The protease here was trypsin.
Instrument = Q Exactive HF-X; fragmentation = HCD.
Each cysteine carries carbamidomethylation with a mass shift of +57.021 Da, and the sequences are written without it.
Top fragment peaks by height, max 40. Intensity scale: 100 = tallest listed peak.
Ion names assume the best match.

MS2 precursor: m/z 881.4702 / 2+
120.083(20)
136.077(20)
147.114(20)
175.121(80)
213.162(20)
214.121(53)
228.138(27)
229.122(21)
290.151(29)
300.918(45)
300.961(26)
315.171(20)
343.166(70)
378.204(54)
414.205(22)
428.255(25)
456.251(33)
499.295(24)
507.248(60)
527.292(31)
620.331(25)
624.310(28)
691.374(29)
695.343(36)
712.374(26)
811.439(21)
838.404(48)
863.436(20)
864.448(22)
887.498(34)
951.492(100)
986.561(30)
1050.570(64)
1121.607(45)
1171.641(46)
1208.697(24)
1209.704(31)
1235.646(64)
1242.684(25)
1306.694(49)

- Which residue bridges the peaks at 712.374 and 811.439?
  The spacing of 99.065 matches valine (V), whose residue mass is 99.068.

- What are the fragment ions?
  147.11 is y(1) +K, 378.20 is y(4) +SGS, 507.25 is y(5) +E, 620.33 is y(6) +I, 691.37 is y(7) +A, 838.40 is y(8) +M(ox), 951.49 is y(9) +L, 1050.57 is y(10) +V, 1121.61 is y(11) +A, 1235.65 is y(12) +N, 1306.69 is y(13) +A, 214.12 is b(3) +GGV, 343.17 is b(4) +E, 456.25 is b(5) +L, 527.29 is b(6) +A, 712.37 is b(8) +NA, 811.44 is b(9) +V, 887.50 is y(9)-CH4SO, 986.56 is y(10)-CH4SO, 1171.64 is y(12)-CH4SO, 1242.68 is y(13)-CH4SO, 624.31 is b(7)-NH3, 695.34 is b(8)-NH3, 315.17 is a(4), 428.26 is a(5), 499.30 is a(6), 213.16 is internal-VL, 229.12 is internal-VE

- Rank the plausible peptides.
  GGVELANAVLM(ox)AIESGSK, probability 99%

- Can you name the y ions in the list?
  y1, y4, y5, y6, y7, y8, y9, y10, y11, y12 and y13.